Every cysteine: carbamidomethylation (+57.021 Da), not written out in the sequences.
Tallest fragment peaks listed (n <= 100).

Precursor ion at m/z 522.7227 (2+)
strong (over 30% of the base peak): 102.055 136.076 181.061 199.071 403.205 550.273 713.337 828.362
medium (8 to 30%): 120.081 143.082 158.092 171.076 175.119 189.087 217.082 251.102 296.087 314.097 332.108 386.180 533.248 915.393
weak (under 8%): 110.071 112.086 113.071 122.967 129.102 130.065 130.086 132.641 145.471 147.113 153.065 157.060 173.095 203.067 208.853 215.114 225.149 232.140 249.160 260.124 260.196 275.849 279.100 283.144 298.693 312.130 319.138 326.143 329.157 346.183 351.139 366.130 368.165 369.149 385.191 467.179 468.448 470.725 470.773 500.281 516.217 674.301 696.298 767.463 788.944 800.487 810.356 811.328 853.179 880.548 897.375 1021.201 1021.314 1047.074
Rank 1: [+42.0106]-SSDYFGNGR (confident, 99%)
Modifications: acetylation on the N-terminus
Elemental formula: C44H61N13O17
Mass error: +0.0 ppm
Bonds covered: 8 of 8
Measured neutral mass: 1043.431 Da
Fragment assignments: a1 = 102.055, R-17 immonium = 112.086, F immonium = 120.081, Y immonium = 136.076, y1-17 = 158.092, y1 = 175.119, a2 = 189.087, b2-18 = 199.071, int SD = 203.067, y2-17 = 215.114, b2 = 217.082, y2 = 232.140, b3-18 = 314.097, int FGN = 319.138, y3-17 = 329.157, b3 = 332.108, y3 = 346.183, int SDY = 366.130, y4-18 = 385.191, y4-17 = 386.180, y4 = 403.205, y5-17 = 533.248, y5 = 550.273, y6 = 713.337, y7-18 = 810.356, y7-17 = 811.328, y7 = 828.362, y8-18 = 897.375, y8 = 915.393

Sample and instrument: Species of origin: Homo sapiens. The sample was digested using trypsin. The experiment used HCD for fragmentation.